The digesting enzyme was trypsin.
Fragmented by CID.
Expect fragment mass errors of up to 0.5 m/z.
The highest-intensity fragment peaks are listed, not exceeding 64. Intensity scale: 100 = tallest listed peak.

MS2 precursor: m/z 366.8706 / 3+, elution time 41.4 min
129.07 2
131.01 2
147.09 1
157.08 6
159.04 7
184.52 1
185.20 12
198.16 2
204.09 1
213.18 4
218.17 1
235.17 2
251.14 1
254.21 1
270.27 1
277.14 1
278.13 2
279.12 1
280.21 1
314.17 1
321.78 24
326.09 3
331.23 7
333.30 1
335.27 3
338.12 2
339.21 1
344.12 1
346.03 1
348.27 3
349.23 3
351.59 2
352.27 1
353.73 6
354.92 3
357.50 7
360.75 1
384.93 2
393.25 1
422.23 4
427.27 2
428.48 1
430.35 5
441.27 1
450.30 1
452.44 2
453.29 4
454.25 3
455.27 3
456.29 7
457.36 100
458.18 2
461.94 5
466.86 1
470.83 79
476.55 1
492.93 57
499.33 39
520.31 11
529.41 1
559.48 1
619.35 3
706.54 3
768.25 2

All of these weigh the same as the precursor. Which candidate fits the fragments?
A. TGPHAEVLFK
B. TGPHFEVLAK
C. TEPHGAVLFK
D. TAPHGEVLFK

Option B. b and y ion matches: 10 for A, 19 for B, 4 for C and 5 for D.

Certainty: firm
Ion assignments: 131.01 is a2, 159.04 is b2, 331.23 is y3, 335.27 is b6²⁺, 353.73 is y6²⁺, 422.23 is y7²⁺, 430.35 is y4, 470.83 is y8²⁺, 499.33 is y9²⁺, 706.54 is y6